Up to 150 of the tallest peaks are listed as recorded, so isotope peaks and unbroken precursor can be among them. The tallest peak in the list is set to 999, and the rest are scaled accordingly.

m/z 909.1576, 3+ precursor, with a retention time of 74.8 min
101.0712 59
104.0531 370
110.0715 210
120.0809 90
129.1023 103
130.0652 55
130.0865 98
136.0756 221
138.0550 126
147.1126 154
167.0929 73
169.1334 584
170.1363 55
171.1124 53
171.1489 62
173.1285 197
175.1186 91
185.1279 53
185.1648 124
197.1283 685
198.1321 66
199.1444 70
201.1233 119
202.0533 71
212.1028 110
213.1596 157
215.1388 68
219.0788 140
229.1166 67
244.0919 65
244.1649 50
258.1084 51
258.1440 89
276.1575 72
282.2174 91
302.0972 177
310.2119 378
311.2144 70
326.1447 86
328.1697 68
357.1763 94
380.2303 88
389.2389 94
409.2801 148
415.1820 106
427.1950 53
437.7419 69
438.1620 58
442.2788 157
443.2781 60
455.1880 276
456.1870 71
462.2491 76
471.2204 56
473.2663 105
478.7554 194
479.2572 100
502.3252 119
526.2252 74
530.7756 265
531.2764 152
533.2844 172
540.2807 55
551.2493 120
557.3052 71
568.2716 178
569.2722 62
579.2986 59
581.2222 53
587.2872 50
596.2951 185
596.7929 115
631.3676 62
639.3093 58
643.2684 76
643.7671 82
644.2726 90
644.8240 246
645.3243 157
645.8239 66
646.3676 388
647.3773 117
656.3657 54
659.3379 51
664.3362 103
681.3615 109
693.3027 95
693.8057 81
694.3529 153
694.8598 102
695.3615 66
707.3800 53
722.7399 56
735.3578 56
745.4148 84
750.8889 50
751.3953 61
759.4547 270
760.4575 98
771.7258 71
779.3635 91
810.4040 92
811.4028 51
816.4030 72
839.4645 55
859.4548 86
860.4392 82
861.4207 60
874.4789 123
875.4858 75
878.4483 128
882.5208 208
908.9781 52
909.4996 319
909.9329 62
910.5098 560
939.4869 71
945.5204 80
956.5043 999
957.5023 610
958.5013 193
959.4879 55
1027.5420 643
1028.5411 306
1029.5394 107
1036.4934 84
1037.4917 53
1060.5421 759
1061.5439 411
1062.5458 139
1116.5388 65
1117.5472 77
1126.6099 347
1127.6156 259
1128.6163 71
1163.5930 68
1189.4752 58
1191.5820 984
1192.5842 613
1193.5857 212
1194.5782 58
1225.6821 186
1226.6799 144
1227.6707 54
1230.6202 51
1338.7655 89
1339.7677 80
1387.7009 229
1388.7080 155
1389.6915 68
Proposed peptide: H[Carbamidomethyl]GPLALIDADMPVIVVAPNNELLEK 0.70
Observed mass: 2724.451 Da
What each peak is:
| m/z | ion |
|---|---|
| 104.05 | immonium M |
| 110.07 | immonium H |
| 129.10 | y(1)-H2O |
| 130.09 | y(1)-NH3 |
| 147.11 | y(1) |
| 167.09 | a(1) |
| 169.13 | PV-CO internal |
| 170.14 | PV-CO internal M+1 |
| 171.11 | VA internal |
| 171.15 | VV-CO internal |
| 185.13 | LA internal |
| 185.16 | VI-CO internal |
| 197.13 | PV internal |
| 198.13 | PV internal M+1 |
| 199.14 | VV internal |
| 201.12 | ID-CO internal |
| 212.10 | PN internal |
| 213.16 | VI internal |
| 229.12 | ID internal |
| 244.09 | NE internal |
| 258.14 | y(2)-H2O |
| 276.16 | y(2) |
| 302.10 | DAD internal |
| 310.21 | PVI internal |
| 311.21 | PVI internal M+1 |
| 326.14 | PNN internal |
| 328.17 | MPV internal |
| 357.18 | NEL internal |
| 380.23 | b(7)^2+ |
| 389.24 | y(3) |
| 409.28 | PVIV internal |
| 415.18 | IDAD internal |
| 437.74 | b(8)^2+ |
| 455.19 | PNNE internal |
| 456.19 | PNNE internal M+1 |
| 462.25 | b(4) |
| 471.22 | NNEL internal |
| 473.27 | b(9)^2+ |
| 478.76 | y(8)^2+ |
| 479.26 | y(8)^2+ M+1 |
| 502.33 | y(4) |
| 530.78 | b(10)^2+ |
| 531.28 | b(10)^2+ M+1 |
| 533.28 | b(5) |
| 568.27 | PNNEL internal |
| 569.27 | PNNEL internal M+1 |
| 587.29 | b(11)-H2O^2+ |
| 596.30 | b(11)^2+ |
| 596.79 | b(11)^2+ M+1 |
| 631.37 | y(5) |
| 644.82 | b(12)^2+ |
| 645.32 | b(12)^2+ M+1 |
| 645.82 | b(12)^2+ M+2 |
| 646.37 | b(6) |
| 681.36 | PNNELL internal |
| 694.35 | b(13)^2+ |
| 694.86 | b(13)^2+ M+1 |
| 695.36 | b(13)^2+ M+2 |
| 745.41 | y(6) |
| 750.89 | b(14)^2+ |
| 751.40 | b(14)^2+ M+1 |
| 759.45 | b(7) |
| 760.46 | b(7) M+1 |
| 859.45 | y(7) |
| 874.48 | b(8) |
| 875.49 | b(8) M+1 |
| 939.49 | y(8)-NH3 |
| 945.52 | b(9) |
| 956.50 | y(8) |
| 957.50 | y(8) M+1 |
| 958.50 | y(8) M+2 |
| 1027.54 | y(9) |
| 1028.54 | y(9) M+1 |
| 1029.54 | y(9) M+2 |
| 1060.54 | b(10) |
| 1061.54 | b(10) M+1 |
| 1062.55 | b(10) M+2 |
| 1126.61 | y(10) |
| 1127.62 | y(10) M+1 |
| 1128.62 | y(10) M+2 |
| 1163.59 | a(11) |
| 1191.58 | b(11) |
| 1192.58 | b(11) M+1 |
| 1193.59 | b(11) M+2 |
| 1225.68 | y(11) |
| 1226.68 | y(11) M+1 |
| 1338.77 | y(12) |
| 1339.77 | y(12) M+1 |
| 1387.70 | b(13) |
| 1388.71 | b(13) M+1 |

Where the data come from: Protease: trypsin. Measured on Q Exactive HF (HCD).